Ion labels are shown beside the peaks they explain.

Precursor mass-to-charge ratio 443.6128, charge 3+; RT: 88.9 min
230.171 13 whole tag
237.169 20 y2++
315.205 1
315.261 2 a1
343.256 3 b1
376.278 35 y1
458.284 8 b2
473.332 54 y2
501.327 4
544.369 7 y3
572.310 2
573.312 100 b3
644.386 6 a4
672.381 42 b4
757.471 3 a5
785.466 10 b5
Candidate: (+229.16)-IDDVLAPK(+229.16) (confidence 99%)
Mods: a TMT 6/10/11-plex tag on the N-terminus and a TMT 6/10/11-plex tag on K8
Calculated monoisotopic mass: 1327.8117 Da
Error: +3.7 ppm
Intensity explained: 98%
Organism: Desulfitobacterium hafniense
Observed mass: 1327.817 Da
Order taken from the database: none

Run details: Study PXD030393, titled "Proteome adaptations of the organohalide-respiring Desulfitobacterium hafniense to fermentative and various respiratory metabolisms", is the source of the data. This sample is of Desulfitobacterium hafniense DCB-2 origin. Sample conditions: strain: DCB-2; material: cells; extract: OFF-Gel peptide fraction; fraction: 01. Protease: trypsin. Instrument: Orbitrap Fusion Lumos, HCD.